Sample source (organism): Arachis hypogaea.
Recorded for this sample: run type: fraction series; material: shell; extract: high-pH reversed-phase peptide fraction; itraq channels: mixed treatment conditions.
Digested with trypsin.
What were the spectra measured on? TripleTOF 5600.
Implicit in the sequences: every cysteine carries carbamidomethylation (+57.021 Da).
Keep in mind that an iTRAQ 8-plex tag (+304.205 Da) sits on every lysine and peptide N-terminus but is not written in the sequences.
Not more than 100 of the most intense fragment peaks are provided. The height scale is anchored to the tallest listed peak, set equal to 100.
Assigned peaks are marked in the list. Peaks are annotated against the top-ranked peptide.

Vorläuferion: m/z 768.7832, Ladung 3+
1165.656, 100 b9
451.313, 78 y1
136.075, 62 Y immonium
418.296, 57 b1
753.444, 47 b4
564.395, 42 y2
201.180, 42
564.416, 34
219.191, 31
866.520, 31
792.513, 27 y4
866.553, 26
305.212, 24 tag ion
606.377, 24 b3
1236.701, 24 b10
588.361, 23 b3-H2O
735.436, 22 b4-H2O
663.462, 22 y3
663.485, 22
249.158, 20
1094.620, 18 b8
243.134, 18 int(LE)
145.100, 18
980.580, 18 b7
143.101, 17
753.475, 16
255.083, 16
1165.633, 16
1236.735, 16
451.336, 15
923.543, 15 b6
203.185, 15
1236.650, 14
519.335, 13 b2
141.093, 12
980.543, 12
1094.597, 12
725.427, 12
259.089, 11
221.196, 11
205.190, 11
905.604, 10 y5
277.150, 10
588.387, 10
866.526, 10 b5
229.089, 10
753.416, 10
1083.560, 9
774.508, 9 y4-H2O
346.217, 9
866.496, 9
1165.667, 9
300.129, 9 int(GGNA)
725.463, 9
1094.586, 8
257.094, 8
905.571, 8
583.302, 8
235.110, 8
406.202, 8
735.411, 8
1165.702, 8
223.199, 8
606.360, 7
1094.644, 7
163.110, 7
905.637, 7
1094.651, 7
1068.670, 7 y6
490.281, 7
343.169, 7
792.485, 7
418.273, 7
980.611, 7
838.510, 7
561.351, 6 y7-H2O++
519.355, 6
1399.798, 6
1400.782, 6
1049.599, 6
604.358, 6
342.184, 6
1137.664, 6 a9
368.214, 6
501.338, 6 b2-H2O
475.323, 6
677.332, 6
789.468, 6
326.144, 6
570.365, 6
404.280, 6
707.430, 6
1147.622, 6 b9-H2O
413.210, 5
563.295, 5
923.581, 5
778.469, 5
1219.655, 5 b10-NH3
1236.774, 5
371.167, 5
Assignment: LTSFLGGNAAYLEVLK
Estimated confidence: high, 99%
Modified residues: only the fixed ones
Elemental formula: C93[13C]14H174N24[15N]2O29
Calculated monoisotopic mass: 2303.3350 Da
Intensity explained: 48%
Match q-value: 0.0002
Taxon: Arachis hypogaea